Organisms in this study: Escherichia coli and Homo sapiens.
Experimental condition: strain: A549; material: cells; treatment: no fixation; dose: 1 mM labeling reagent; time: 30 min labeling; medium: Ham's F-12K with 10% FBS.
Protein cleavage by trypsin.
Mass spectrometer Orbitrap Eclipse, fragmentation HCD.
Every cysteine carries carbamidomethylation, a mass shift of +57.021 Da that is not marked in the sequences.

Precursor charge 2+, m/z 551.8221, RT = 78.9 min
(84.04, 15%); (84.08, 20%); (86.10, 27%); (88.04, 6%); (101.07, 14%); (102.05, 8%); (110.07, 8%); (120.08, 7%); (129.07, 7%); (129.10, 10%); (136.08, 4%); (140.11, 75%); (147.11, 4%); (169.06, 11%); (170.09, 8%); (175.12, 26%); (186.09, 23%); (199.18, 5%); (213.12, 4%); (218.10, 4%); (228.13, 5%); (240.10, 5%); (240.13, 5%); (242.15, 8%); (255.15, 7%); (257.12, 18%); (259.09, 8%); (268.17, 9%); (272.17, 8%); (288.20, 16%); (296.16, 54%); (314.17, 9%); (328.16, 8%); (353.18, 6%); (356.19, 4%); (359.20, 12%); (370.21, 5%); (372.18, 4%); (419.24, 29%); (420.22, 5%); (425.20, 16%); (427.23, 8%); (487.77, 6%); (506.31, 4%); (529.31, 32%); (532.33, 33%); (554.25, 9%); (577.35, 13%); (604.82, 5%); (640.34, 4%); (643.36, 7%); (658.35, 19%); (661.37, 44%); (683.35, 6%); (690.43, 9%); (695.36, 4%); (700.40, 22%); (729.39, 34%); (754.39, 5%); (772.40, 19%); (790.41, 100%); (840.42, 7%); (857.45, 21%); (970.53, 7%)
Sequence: LGNQLAK[+56.0262]FR (confidence 0.40)
Neutral mass: 1101.630 Da
What each peak is: 84.04 = immonium Q-NH3, 86.10 = immonium L/I, 101.07 = immonium Q, 120.08 = immonium F, 175.12 = y1, 506.31 = y3, 577.35 = y4, 690.43 = y5